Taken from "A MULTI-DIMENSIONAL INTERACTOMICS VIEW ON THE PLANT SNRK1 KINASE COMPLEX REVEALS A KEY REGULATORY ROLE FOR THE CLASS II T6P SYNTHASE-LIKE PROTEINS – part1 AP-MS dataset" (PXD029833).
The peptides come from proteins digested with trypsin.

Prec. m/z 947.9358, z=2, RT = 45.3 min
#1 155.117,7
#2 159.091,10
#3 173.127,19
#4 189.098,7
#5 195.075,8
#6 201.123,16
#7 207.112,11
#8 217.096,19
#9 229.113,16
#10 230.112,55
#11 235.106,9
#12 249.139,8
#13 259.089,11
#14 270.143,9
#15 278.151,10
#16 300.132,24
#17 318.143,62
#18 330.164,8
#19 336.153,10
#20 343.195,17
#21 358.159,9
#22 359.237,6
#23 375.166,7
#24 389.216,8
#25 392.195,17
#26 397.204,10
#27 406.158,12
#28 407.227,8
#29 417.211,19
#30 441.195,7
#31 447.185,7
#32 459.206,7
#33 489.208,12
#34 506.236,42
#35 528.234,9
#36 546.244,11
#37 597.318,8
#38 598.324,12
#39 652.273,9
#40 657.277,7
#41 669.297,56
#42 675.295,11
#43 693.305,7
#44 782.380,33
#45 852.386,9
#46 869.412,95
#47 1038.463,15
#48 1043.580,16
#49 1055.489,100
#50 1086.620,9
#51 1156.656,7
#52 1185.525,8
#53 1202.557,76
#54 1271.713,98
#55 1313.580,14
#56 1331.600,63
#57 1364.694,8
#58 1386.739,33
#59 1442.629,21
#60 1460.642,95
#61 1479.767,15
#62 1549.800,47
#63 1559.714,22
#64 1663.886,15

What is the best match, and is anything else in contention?
FSTVEEFWSLYNNMK
Confidence in the match: 99%

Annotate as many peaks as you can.
1055.489 y8; 1460.642 y11; 869.412 y7; 1202.557 y9; 1331.600 y10; 318.143 b3-H2O; 669.297 y5; 506.236 y4; 782.380 y6; 1559.714 y12; 1442.629 y11-H2O; 173.127 internal TV-CO; 417.211 b4-H2O; 217.096 b2-H2O; 392.195 y3; 201.123 internal TV; 1038.463 y8-NH3; 1313.580 y10-H2O; 406.158 internal EEF; 489.208 y4-NH3; 675.295 b6-H2O; 207.112 a2; 259.089 internal EE; 159.091 imm W; 278.151 y2; 336.153 b3; 852.386 y7-NH3; 358.159 internal VEE; 652.273 y5-NH3; 235.106 b2; 1185.525 y9-NH3; 330.164 internal TVE; 375.166 y3-NH3; 459.206 internal TVEE; 693.305 b6

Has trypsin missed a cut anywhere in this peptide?
None present.

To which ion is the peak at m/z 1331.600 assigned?
The signal at m/z 1331.600 is annotated y10: the last 10 residues (EFWSLYNNMK), charge 1+.

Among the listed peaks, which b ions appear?
b2, b3 and b6.

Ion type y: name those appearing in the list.
y2, y3, y4, y5, y6, y7, y8, y9, y10, y11 and y12.